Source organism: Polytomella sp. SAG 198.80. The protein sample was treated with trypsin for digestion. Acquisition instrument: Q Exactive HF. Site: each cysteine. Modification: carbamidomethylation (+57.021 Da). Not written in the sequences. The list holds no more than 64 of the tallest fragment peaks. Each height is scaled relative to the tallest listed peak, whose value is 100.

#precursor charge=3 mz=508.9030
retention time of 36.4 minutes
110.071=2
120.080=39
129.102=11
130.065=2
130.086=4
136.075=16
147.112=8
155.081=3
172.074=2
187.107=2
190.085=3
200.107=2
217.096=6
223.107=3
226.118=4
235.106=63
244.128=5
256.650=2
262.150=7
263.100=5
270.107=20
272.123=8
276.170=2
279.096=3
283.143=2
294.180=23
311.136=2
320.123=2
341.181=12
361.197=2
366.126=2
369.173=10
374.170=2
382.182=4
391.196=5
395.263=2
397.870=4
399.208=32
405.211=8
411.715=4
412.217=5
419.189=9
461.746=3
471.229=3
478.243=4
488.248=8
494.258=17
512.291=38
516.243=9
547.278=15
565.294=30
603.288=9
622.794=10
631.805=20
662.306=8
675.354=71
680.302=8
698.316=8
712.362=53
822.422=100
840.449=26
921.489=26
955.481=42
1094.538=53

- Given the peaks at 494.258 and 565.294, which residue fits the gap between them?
  Taking the difference yields 71.036, in agreement with alanine (A), residue mass 71.037.

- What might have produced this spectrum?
  1) DFGSYDKFAAEFK [very high]

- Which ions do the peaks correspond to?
  147.11 → y1
294.18 → y2
494.26 → y4
565.29 → y5
712.36 → y6
840.45 → y7
955.48 → y8
478.24 → y8 2+
603.29 → y10 2+
631.81 → y11 2+
263.10 → b2
320.12 → b3
129.10 → y1-H2O
130.09 → y1-NH3
276.17 → y2-H2O
405.21 → y3-H2O
547.28 → y5-H2O
412.22 → y7-NH3 2+
622.79 → y11-H2O 2+
235.11 → a2
244.13 → internal DK
272.12 → internal AAE
279.10 → internal YD
366.13 → internal SYD
391.20 → internal DKF
419.19 → internal FAAE
120.08 → immonium F
136.08 → immonium Y